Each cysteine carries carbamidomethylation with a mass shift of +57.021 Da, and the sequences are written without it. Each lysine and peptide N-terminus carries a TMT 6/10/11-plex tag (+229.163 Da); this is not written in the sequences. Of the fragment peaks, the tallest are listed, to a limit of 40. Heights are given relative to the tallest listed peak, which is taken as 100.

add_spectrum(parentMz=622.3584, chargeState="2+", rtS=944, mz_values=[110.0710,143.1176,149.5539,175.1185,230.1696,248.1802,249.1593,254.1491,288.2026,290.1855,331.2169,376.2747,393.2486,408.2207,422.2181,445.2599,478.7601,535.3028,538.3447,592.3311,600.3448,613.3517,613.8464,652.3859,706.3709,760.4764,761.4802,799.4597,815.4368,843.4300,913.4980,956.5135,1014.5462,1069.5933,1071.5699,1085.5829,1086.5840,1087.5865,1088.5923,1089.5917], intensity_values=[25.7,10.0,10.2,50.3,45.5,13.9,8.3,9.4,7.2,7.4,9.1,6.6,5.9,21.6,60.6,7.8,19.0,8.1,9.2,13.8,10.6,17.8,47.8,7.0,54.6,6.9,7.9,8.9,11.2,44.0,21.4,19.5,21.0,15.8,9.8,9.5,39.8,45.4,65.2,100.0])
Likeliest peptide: TNFNHILR
Estimated confidence: very strong, 99%
Modifications: only the fixed ones | Elemental formula: C53[13C]4H91N16[15N]O14 | Precursor error: -1.1 ppm | Organism: Chaetomium thermophilum | Measured neutral mass: 1242.702 Da
Assignments: 175.1185 is y1 +R, 288.2026 is y2 +L, 538.3447 is y4 +HI, 652.3859 is y5 +N, 799.4597 is y6 +F, 913.4980 is y7 +N, 331.2169 is b1 +T, 445.2599 is b2 +N, 592.3311 is b3 +F, 706.3709 is b4 +N, 843.4300 is b5 +H, 422.2181 is b5^2+, 956.5135 is b6 +I, 478.7601 is b6^2+, 1069.5933 is b7 +L, 535.3028 is b7^2+, 815.4368 is a5, 613.3517 is prec-18^2+, 613.8464 is prec-17^2+, 110.0710 is immonium H, 230.1696 is cleaved tag

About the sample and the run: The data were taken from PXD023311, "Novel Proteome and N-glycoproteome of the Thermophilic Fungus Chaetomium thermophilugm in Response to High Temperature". The sample material stems from Thermochaetoides thermophila. Digestion protease: trypsin. Setup: Q Exactive Plus, HCD.